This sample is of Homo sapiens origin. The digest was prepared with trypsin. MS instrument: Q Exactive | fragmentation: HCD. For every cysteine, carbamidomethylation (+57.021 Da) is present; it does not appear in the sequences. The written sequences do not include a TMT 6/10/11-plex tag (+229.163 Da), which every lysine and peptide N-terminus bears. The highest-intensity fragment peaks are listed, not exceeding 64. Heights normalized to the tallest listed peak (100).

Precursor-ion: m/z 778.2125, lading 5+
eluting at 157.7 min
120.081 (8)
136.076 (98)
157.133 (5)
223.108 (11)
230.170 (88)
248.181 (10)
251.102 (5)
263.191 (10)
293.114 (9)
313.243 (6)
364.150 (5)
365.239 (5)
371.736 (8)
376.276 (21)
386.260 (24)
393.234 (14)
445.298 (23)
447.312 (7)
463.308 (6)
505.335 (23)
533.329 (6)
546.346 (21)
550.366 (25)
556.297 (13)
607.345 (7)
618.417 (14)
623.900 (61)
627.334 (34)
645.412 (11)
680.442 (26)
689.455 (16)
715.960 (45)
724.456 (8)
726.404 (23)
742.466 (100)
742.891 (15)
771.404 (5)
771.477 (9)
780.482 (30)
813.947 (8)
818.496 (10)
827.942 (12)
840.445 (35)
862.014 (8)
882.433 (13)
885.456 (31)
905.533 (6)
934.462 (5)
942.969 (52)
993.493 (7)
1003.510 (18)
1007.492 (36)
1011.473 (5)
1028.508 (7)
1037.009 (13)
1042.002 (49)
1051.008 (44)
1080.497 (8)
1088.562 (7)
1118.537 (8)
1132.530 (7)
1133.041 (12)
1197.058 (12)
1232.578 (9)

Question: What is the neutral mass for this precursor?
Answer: Take the m/z, subtract 1.00728, multiply what remains by 5, and you get 3886.026 Da.

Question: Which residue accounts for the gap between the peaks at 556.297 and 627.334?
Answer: Here the gap is 71.037, a match for alanine (A) with its residue mass of 71.037.

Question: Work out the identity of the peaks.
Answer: y(1) 376.276; y(2) 463.308; b(1) 393.234; b(2) 556.297; b(3) 627.334; b(4) 726.404; b(5) 840.445; b(6) 1003.510; b(10)(2+) 742.891; b(11)(2+) 771.404; b(12)(2+) 827.942; b(13)(2+) 885.456; b(14)(2+) 942.969; b(15)(2+) 1007.492; b(16)(2+) 1051.008; b(17)(2+) 1132.530; b(18)(2+) 1197.058; b(19)(2+) 1232.578; y(2)-H2O 445.298; y(3)-CH4SO 546.346; y(4)-CH4SO 645.412; y(5)-CH4SO 742.466; b(14)-NH3(2+) 934.462; b(16)-H2O(2+) 1042.002; a(1) 365.239; SY-CO internal 223.108; SY internal 251.102; YE internal 293.114; YEA internal 364.150; FK internal 505.335; IFK internal 618.417; AIFK internal 689.455; immonium F 120.081; immonium Y 136.076; cleaved tag 230.170; b(17)(2+) iso1 1133.041

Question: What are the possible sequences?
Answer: YYAVNYPLRDGIDDESYEAIFKPVM(+15.99)SK (confidence 0.99)

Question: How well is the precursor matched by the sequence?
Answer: Calculated m/z 778.2094 implies an error of +3.9 ppm.

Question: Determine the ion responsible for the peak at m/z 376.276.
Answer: m/z 376.276 is assigned as y(1), that is, the last residue (K), charge 1+.

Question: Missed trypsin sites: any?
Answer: 1, namely after R9.